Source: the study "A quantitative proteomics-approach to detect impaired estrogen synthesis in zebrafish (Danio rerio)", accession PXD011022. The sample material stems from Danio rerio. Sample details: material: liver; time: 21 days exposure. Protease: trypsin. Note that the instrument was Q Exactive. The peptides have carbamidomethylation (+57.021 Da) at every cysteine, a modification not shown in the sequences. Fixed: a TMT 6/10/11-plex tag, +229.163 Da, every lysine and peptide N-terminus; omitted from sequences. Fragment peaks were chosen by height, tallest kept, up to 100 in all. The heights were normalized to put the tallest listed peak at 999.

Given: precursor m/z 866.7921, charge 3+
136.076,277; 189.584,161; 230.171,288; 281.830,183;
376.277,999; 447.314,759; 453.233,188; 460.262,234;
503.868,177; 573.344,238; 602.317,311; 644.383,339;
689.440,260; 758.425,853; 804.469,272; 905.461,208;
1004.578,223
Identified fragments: 136.076 = imm Y | 230.171 = tag ion | 376.277 = y1 | 447.314 = y2 | 460.262 = b2 | 573.344 = b3 | 644.383 = b4 | 689.440 = y4 | 758.425 = b5 | 804.469 = y5 | 905.461 = b6 | 1004.578 = y7
Candidates:
  TELANM[Oxidation]INAEYVSLDELAK (confidence 0.99)
Molecular formula: C108[13C]8H190N24[15N]2O38S | Calculated mass: 2597.3664 Da | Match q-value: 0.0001 | Protein: Glyoxylate reductase/hydroxypyruvate reductase (grhprb, F1QYH7) | Organism: Danio rerio | Measured neutral mass: 2597.354 Da